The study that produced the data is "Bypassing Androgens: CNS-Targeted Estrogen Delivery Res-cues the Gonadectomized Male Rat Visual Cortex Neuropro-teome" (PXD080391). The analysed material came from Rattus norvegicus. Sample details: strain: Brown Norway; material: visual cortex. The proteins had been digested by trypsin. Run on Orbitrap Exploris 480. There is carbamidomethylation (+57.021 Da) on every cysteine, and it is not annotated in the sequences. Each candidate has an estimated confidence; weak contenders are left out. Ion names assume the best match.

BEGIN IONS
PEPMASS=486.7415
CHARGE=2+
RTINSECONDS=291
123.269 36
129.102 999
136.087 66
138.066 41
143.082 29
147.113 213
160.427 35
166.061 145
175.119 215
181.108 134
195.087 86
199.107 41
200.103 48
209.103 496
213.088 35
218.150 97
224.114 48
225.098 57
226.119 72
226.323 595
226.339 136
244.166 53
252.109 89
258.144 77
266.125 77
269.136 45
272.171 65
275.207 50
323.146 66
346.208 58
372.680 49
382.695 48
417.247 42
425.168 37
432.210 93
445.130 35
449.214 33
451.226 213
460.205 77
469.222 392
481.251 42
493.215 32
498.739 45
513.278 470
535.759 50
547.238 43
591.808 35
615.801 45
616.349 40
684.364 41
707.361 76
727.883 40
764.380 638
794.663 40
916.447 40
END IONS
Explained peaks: 175.12 y1 +R; 272.17 y2 +P; 513.28 y5 +PGS; 707.36 y7 +GH; 764.38 y8 +G; 382.70 y8++; 451.23 y9++ +H; 209.10 b2 +AH; 266.13 b3 +G; 323.15 b4 +G; 460.21 b5 +H; 181.11 a2; 432.21 a5; 252.11 int HGG
Top candidate: AHGGHPGSPR [99%]
Mods: none
Formula: C40H61N17O12
Calculated mass: 971.4686 Da
Matched intensity: 40%
Cleavages seen: 7 of 9
Source protein: Proline-rich transmembrane protein 2 (Prrt2, D3ZFB6)
Species: Rattus norvegicus
Measured neutral mass: 971.468 Da